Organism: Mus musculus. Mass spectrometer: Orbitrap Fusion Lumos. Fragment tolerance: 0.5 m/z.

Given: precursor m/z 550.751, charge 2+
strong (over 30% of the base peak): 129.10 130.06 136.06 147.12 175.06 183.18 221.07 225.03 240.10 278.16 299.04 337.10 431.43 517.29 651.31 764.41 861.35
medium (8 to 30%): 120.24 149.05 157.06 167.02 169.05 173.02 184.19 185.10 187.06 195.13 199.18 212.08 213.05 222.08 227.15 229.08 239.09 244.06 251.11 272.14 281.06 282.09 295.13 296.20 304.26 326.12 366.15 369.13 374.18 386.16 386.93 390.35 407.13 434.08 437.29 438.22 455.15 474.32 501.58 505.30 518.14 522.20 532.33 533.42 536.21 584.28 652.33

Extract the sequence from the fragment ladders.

Precursor at m/z 550.751 and 2+, hence neutral mass 1099.487 Da.

Starting from water plus a proton (19.018), the y series reads from the C-terminus:
y1 147.12: +128.10 = K/Q
y2 278.16: +131.04 = M
y3 407.13: +128.97 = E
y4 536.21: +129.08 = E
y5 651.31: +115.10 = D
y6 764.41: +113.10 = L/I
y7 861.35: +96.94 = P
From the last y ion to the intact peptide (MH+): 239.14 = a gap (residues unknown)

b ladder, starting at 1.007 for a proton, read from the N-terminus:
b(n) 240.10: +239.09 = a gap (residues unknown)
b(n) 337.10: +97.00 = P

Partial sequence: [239.09]PLDEEM(K/Q). I and L are not distinguished.

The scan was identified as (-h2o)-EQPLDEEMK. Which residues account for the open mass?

(-h2o)-EQ accounts for the 239.09 gap (calc. 239.091).
Whole peptide: calculated 1099.486 Da, measured 1099.487.

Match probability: 99%
Marked peaks: 129.10 = y1-H2O; 147.12 = y1; 212.08 = a2; 240.10 = b2; 278.16 = y2; 326.12 = y5²⁺; 337.10 = b3; 407.13 = y3; 431.43 = y7²⁺; 536.21 = y4; 651.31 = y5; 652.33 = y5 13C; 764.41 = y6; 861.35 = y7